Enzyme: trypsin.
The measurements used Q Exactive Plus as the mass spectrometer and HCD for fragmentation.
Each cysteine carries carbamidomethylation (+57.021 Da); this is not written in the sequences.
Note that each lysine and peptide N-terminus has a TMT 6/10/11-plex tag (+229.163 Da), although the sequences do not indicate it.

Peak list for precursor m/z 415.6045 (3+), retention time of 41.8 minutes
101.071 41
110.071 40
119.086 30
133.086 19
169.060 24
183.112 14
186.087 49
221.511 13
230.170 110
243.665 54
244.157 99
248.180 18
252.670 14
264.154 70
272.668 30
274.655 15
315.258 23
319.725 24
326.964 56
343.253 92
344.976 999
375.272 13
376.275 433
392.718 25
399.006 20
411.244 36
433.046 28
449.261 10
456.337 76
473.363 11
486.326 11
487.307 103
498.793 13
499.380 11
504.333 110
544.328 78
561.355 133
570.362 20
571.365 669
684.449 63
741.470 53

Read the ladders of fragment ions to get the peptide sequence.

The precursor at m/z 415.6045 with charge 3+ has a neutral mass of 1243.792 Da.

The y series is read from the C-terminus and starts from water plus a proton (19.018):
y1 376.275: +357.257 = K(+229.16)
y2 504.333: +128.058 = Q
y3 561.355: +57.022 = G
Delta mass, final y ion to intact peptide (MH+): 683.44 = a gap, not read here

b-ion series, N-terminus onward, starting at 1.007 (a proton):
b1 343.253: +342.246 = L/I with the terminal +229.16
b2 456.337: +113.084 = L/I
b3 571.365: +115.028 = D
b4 684.449: +113.084 = L/I
b5 741.470: +57.021 = G
MH+ - H2O - last b ion: 485.32 = a mass that would fit K(+229.16) + Q

The matched sequence, LLDLGQK, has a theoretical mass of 1243.791 Da. Telling L from I takes more than these masses.

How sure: almost certain, 99%
Fragment ions:
| m/z | ion |
|---|---|
| 101.07 | imm. Q |
| 186.09 | internal GQ |
| 230.17 | intact tag |
| 244.16 | y2-NH3++ |
| 252.67 | y2++ |
| 272.67 | y3-NH3++ |
| 315.26 | a1 |
| 343.25 | b1 |
| 376.28 | y1 |
| 456.34 | b2 |
| 486.33 | y2-H2O |
| 487.31 | y2-NH3 |
| 504.33 | y2 |
| 544.33 | y3-NH3 |
| 561.36 | y3 |
| 571.37 | b3 |
| 684.45 | b4 |
| 741.47 | b5 |